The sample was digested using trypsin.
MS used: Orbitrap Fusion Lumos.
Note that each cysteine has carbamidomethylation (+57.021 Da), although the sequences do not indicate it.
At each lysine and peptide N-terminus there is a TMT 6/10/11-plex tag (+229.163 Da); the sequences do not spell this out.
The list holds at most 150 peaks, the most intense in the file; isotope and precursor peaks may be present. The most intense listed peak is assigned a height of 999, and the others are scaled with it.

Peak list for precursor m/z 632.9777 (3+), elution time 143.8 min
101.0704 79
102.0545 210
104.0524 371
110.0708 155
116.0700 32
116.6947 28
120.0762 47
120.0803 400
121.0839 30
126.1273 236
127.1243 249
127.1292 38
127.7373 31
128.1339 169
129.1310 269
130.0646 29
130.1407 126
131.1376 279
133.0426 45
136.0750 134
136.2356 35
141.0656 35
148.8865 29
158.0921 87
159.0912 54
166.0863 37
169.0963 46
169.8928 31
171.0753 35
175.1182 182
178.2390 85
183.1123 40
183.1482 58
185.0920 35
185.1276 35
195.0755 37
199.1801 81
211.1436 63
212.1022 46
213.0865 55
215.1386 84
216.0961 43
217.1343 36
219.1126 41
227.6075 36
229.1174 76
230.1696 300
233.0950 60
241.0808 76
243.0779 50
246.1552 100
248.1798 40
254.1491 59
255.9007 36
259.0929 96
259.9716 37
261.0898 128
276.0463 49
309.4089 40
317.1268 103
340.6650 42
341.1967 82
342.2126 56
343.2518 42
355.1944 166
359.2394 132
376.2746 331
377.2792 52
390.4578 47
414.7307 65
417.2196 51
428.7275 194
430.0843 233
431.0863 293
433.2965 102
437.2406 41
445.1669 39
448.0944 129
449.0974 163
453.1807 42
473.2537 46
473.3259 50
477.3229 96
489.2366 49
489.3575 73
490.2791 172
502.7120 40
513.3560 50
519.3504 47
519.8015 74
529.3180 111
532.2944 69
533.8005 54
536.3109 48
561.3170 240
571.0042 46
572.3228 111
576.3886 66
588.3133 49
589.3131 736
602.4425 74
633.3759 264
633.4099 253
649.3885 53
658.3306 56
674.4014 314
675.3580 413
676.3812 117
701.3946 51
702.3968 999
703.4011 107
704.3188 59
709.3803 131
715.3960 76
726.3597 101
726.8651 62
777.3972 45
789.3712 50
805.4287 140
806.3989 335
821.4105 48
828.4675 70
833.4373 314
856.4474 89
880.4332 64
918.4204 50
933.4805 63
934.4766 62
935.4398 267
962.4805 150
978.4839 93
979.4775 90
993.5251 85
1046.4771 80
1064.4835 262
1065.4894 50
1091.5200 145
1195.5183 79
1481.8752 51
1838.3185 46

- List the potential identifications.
  #1 STGGGLMEEMNAMLAR [firm]

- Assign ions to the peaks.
  175.1182 is y1, 246.1552 is y2, 359.2394 is y3, 490.2791 is y4, 561.3170 is y5, 675.3580 is y6, 806.3989 is y7, 935.4398 is y8, 1064.4835 is y9, 1195.5183 is y10, 532.2944 is b4, 589.3131 is b5, 702.3968 is b6, 833.4373 is b7, 962.4805 is b8, 1091.5200 is b9, 158.0921 is y1-NH3, 342.2126 is y3-NH3, 473.2537 is y4-NH3, 658.3306 is y6-NH3, 789.3712 is y7-NH3, 918.4204 is y8-NH3, 1046.4771 is y9-H2O, 674.4014 is a6, 185.1276 is internal LA, 216.0961 is internal TGG, 233.0950 is internal ME-CO, 241.0808 is internal EE-H2O, 243.0779 is internal ME-H2O, 259.0929 is internal EE, 261.0898 is internal ME, 317.1268 is internal MNA, 102.0545 is imm E, 104.0524 is imm M, 230.1696 is tag ion, 126.1273 is reporter, 127.1243 is reporter, 127.1292 is reporter, 128.1339 is reporter, 129.1310 is reporter, 130.1407 is reporter, 131.1376 is reporter, 703.4011 is b6 13C, 1065.4894 is y9 13C

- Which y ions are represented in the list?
  y1, y2, y3, y4, y5, y6, y7, y8, y9 and y10.